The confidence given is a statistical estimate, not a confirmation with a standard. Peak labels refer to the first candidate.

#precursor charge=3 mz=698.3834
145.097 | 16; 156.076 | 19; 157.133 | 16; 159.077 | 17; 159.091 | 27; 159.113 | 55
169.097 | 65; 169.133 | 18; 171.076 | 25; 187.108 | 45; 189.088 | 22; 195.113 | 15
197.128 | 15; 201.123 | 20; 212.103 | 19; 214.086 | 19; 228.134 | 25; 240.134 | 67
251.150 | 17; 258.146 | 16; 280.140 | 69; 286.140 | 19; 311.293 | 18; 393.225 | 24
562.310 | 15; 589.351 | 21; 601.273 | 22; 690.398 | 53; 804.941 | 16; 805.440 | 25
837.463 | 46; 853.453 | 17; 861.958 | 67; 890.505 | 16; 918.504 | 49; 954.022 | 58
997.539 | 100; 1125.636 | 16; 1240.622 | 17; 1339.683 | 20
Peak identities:
mz,ion
997.539,y19^2+
240.134,b3-H2O
861.958,y16^2+
169.097,b2-H2O
954.022,y18^2+
159.113,a2
690.398,y6
918.504,y17^2+
837.463,y7
187.108,b2
228.134,LN internal
805.440,y15^2+ isotope
589.351,y5
201.123,TV internal
1339.683,y13
1240.622,y12
853.453,y16-NH3^2+
159.077,SA internal
1125.636,b12
804.941,y15^2+
258.146,b3
Possible identities: {"VSALNIRVGGTGMFTVRMAL": "very strong"}
PTMs: none
Monoisotopic mass: 2092.1285 Da
Precursor error: -0.1 ppm
Backbone bonds with an ion: 11 of 19
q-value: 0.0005
From protein: Uromodulin (UMOD, P07911)
Taxon: Homo sapiens
Measured neutral mass: 2092.128 Da
Order not fixed by the main ion series: I6-R7, G9-G12, V16-L20

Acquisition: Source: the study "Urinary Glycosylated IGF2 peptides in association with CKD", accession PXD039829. The sample was sourced from Homo sapiens. Urine from two healthy volunteers and eight chronic kidney disease patients was analysed by CE-MS/MS to identify naturally occurring O-linked glycopeptides, mainly from IGF2. The design is a small discovery set, with associations tested in a separate large urinary peptide database. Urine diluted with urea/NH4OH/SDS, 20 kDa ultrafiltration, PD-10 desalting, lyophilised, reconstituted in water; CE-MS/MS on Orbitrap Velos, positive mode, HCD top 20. The sample: material: urine; method: CE-MS/MS, Orbitrap Velos, positive mode, HCD. The peptides went into the measurement without being digested by a protease.